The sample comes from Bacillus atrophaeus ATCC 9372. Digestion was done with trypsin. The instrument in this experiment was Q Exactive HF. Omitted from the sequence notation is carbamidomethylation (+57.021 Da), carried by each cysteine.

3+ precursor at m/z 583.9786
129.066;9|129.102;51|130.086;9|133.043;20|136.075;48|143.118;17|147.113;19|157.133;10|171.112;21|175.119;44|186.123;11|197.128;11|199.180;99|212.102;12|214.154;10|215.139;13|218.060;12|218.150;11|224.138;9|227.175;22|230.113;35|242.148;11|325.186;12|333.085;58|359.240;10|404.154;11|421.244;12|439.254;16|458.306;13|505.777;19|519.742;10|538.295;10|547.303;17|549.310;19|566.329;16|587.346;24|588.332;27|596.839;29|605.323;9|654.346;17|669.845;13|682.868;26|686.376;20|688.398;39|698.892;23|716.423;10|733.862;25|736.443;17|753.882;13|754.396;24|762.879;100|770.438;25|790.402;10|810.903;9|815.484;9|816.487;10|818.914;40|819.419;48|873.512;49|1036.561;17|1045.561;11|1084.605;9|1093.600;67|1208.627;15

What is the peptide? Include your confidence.
  IGLEEYTEVKHIYR (prob. 99%)

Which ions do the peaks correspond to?
imm. Y (136.075); a2 (143.118); b2 (171.112); y1 (175.119); y4 (588.332); y5 (716.423); y11(2+) (733.862); y12(2+) (790.402); y6 (815.484); y6 M+1 (816.487); y13(2+) (818.914); y13(2+) M+1 (819.419); y8 (1045.561); y9 (1208.627)

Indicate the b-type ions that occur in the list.
b2.

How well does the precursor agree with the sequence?
Expected m/z 583.9772; deviation +2.4 ppm.